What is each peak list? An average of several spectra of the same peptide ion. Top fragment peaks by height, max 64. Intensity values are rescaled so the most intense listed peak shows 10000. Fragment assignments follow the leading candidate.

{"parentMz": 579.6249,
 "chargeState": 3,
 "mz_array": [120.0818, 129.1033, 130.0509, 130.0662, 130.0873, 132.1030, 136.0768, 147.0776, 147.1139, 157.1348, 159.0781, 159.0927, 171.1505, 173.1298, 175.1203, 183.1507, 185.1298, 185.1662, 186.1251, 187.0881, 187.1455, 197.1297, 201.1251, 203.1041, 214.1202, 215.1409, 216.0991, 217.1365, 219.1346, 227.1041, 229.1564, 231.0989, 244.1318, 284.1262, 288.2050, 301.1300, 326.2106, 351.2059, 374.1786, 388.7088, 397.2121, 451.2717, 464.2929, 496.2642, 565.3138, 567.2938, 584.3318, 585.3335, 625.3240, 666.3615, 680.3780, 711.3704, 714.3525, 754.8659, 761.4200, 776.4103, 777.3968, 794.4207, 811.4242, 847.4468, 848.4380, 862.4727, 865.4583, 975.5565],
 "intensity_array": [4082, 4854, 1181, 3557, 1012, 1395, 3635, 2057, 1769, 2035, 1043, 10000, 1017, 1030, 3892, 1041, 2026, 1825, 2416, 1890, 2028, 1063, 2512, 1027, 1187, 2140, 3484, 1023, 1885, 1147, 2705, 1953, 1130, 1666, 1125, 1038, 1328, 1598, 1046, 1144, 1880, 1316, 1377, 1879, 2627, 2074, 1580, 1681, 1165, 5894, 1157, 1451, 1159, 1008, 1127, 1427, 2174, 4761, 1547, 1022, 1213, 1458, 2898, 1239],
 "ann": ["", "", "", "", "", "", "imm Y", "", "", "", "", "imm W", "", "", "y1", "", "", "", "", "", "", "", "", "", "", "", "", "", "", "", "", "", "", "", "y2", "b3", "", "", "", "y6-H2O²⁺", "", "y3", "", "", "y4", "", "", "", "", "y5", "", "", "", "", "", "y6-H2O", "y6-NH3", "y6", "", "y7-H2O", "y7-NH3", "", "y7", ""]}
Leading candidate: GGWTELDLAQTNYLR
P(correct): 99%
Modified residues: none
Molecular formula: C77H117N21O25
Monoisotopic mass: 1735.8529 Da
Share of listed intensity explained: 34%
Cleavages seen: 8 of 14
From protein: Ribosomal large subunit pseudouridine synthase B (rluB, P37765)
Location: 227-241
Organism: Escherichia coli
Residues the ladder does not order: G1-W3, T4-L8

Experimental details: Sample organism: Escherichia coli. Fragmentation technique: HCD.